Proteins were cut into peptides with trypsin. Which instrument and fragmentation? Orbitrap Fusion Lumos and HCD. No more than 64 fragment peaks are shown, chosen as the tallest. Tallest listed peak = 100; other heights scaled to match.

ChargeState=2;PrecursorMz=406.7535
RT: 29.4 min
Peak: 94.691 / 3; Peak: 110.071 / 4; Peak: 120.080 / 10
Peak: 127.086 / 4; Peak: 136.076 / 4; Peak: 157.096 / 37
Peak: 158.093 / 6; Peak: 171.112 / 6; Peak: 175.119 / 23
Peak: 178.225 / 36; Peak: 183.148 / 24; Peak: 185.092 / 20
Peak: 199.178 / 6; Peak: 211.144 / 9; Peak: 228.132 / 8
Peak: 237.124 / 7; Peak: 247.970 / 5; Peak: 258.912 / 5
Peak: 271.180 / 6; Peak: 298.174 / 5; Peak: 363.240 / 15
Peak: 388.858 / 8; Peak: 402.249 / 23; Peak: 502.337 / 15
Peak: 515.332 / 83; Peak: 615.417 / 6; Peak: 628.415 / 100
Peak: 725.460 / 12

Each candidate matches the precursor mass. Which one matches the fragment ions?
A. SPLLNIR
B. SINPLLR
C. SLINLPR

Answer A: SPLLNIR. A count of matched b and y ions gives 8 for A, 3 for B and 3 for C.

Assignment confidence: 99%
Ions assigned: a2 (157.096), y1-NH3 (158.093), y1 (175.119), internal PL-CO (183.148), b2 (185.092), internal PL (211.144), y2-NH3 (271.180), b3 (298.174), y6(2+) (363.240), y3 (402.249), y4 (515.332), y5 (628.415), y6 (725.460)